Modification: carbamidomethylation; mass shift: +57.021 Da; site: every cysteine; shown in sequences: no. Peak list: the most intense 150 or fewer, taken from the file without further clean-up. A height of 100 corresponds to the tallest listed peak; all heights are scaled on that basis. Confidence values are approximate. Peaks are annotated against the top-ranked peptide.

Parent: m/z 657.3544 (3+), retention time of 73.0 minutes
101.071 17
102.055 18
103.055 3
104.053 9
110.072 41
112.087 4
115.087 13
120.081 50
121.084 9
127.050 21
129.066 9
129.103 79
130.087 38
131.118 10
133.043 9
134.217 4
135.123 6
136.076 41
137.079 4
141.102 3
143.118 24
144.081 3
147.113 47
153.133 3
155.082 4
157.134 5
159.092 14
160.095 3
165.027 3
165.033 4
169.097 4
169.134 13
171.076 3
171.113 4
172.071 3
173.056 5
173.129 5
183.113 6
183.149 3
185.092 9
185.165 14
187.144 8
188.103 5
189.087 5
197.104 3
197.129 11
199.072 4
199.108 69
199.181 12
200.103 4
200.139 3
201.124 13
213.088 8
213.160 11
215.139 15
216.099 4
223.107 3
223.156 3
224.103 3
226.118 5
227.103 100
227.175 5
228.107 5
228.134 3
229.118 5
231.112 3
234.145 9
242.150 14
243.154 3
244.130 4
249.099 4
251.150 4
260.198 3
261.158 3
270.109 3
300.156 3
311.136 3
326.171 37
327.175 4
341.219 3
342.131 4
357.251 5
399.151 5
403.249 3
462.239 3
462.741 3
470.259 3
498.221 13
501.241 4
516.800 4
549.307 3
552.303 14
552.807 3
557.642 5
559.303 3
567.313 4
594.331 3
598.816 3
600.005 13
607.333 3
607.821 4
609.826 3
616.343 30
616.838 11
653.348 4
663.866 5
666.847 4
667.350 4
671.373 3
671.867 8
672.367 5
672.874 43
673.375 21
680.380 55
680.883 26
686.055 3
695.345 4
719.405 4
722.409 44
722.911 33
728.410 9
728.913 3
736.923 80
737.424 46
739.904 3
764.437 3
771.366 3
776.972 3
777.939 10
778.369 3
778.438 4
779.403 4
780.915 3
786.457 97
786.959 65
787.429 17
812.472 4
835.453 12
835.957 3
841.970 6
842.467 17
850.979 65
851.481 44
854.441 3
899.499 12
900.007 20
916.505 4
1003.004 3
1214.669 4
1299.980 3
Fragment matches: 147.113 [y1 +K]; 516.800 [y8²⁺]; 680.380 [y11²⁺ +QAQ]; 736.923 [y12²⁺ +L]; 786.457 [y13²⁺ +V]; 850.979 [y14²⁺ +E]; 899.499 [y15²⁺ +P]; 600.005 [y15³⁺]; 173.056 [b2 +GD]; 270.109 [b3 +P]; 399.151 [b4 +E]; 498.221 [b5 +V]; 129.103 [y1-H2O]; 130.087 [y1-NH3]; 916.505 [y7-NH3]; 1214.669 [y10-NH3]; 671.373 [y11-H2O²⁺]; 671.867 [y11-NH3²⁺]; 728.410 [y12-NH3²⁺]; 777.939 [y13-NH3²⁺]; 841.970 [y14-H2O²⁺]; 842.467 [y14-NH3²⁺]; 326.171 [PEV internal]; 341.219 [VLQ internal]; 342.131 [DPE internal]; 470.259 [EVLQ internal]; 567.313 [PEVLQ internal]; 101.071 [imm. Q]; 102.055 [imm. E]; 104.053 [imm. M]; 112.087 [imm. R-NH3]; 327.175 [PEV internal 13C]; 672.367 [y11-NH3²⁺ 13C]; 680.883 [y11²⁺ 13C]; 728.913 [y12-NH3²⁺ 13C]; 737.424 [y12²⁺ 13C]; 778.438 [y13-NH3²⁺ 13C]; 786.959 [y13²⁺ 13C]; 851.481 [y14²⁺ 13C]; 900.007 [y15²⁺ 13C]
Proposed sequence: GDPEVLQAQVERIMTRK [high, 99%]
Formula: C83H144N26O27S
Precursor error: -0.1 ppm
Explained intensity: 46%
Cleavages seen: 7 of 16
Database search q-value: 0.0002
Protein match: Transient receptor potential cation channel subfamily M member 4 (Trpm4, Q7TN37)
Species: Mus musculus
Order taken from the database: G1-D2, Q7-Q9, V10-R16

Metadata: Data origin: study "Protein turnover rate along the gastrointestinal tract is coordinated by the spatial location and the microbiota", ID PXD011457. The analysed material came from Mus musculus. Experimental condition: fraction: SAX fraction pH 3. Enzyme: trypsin. The data were collected using HCD fragmentation.